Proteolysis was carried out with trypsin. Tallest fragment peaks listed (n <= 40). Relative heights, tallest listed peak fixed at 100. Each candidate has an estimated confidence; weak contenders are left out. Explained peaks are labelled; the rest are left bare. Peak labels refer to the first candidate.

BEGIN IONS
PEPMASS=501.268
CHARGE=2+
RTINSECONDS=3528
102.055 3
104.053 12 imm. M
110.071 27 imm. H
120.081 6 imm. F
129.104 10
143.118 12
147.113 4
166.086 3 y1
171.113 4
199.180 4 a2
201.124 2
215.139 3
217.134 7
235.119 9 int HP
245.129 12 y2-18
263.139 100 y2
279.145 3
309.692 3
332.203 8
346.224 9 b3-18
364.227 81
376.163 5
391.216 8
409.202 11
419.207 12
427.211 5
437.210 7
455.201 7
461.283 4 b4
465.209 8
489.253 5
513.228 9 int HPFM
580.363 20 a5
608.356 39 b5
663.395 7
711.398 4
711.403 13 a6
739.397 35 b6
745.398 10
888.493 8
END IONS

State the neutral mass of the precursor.
Take the m/z, subtract 1.00728, multiply what remains by 2, and you get 1000.521 Da.

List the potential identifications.
LIHPFMPF
ID confidence: 0.99

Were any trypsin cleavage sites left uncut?
No missed cleavages.